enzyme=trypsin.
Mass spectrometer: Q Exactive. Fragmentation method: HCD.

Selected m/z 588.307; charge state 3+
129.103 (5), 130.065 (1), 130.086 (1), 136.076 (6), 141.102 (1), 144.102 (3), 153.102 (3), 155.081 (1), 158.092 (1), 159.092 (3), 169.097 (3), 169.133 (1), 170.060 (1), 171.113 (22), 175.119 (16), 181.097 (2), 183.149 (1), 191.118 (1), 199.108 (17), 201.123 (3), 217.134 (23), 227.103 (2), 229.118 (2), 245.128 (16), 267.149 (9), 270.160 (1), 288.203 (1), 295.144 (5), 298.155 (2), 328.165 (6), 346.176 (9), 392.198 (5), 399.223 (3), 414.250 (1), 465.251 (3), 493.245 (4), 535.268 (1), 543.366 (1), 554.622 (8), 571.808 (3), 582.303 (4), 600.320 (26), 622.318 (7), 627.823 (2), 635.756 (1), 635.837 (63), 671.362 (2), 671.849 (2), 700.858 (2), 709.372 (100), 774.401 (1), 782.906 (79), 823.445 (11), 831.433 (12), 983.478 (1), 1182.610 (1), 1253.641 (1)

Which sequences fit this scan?
TPFFAGYRPQFYIR (almost certain, 99%)

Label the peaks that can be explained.
| m/z | ion |
|---|---|
| 709.372 | y11++ |
| 782.906 | y12++ |
| 635.837 | y10++ |
| 600.320 | y9++ |
| 217.134 | internal PF-CO |
| 171.113 | a2 |
| 199.108 | b2 |
| 245.128 | internal PF |
| 175.119 | y1 |
| 831.433 | y13++ |
| 823.445 | y6 |
| 267.149 | internal FF-CO |
| 346.176 | b3 |
| 554.622 | y13+++ |
| 136.076 | Imm-Y |
| 328.165 | b3-H2O |
| 295.144 | internal FF |
| 392.198 | internal PFF |
| 493.245 | b4 |
| 582.303 | p-H2O+++ |
| 465.251 | a4 |
| 571.808 | y8++ |
| 700.858 | y11-NH3++ |
| 181.097 | b2-H2O |
| 1253.641 | y10-NH3 |
| 1182.610 | y9-NH3 |
| 288.203 | y2 |
| 774.401 | y12-NH3++ |
| 158.092 | y1-NH3 |